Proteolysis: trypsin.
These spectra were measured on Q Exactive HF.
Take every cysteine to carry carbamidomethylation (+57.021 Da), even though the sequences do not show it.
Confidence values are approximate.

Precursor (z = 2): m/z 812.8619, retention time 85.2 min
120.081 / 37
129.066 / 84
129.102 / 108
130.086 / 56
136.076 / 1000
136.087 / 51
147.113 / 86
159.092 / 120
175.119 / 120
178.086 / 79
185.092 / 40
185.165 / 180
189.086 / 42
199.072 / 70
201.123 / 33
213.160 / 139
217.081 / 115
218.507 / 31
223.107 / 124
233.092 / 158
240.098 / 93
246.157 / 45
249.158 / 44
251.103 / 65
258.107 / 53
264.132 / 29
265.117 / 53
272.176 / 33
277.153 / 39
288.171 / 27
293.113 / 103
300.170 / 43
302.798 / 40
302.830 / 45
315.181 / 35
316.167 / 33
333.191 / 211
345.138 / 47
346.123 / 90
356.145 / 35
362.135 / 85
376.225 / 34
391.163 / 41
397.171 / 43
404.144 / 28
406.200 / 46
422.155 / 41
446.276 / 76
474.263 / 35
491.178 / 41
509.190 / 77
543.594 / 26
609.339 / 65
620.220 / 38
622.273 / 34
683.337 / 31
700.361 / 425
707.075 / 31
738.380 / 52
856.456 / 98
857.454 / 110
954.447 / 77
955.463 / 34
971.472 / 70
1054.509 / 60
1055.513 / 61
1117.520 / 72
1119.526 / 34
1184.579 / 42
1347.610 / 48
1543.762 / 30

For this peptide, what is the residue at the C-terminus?
Lysine, K.

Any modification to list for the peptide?
Nope.

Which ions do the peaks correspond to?
| m/z | ion |
|---|---|
| 147.113 | y1 +K |
| 333.191 | y2 +W |
| 446.276 | y3 +L |
| 609.339 | y4 +Y |
| 738.380 | y5 +E |
| 954.447 | y7 +SE |
| 1117.520 | y8 +Y |
| 251.103 | b2 +YS |
| 129.102 | y1-H2O |
| 130.086 | y1-NH3 |
| 315.181 | y2-H2O |
| 316.167 | y2-NH3 |
| 233.092 | b2-H2O |
| 362.135 | b3-H2O |
| 491.178 | b4-NH3 |
| 223.107 | a2 |
| 345.138 | SEQ internal |
| 346.123 | SEE internal |
| 404.144 | EEY-H2O internal |
| 406.200 | EYL internal |
| 422.155 | EEY internal |
| 509.190 | YSEE internal |
| 136.076 | immonium Y |
| 159.092 | immonium W |

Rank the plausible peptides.
YSEQYSEEYLWK
P(correct): 0.99
Likely also present: VLYEM[Oxidation]DGVPEEVAR (2+, m/z 811.89): y1 175.119, b2 213.160, y2 246.157, b3 376.225, y4 474.263, y6 700.361, y8 856.456, y9 971.472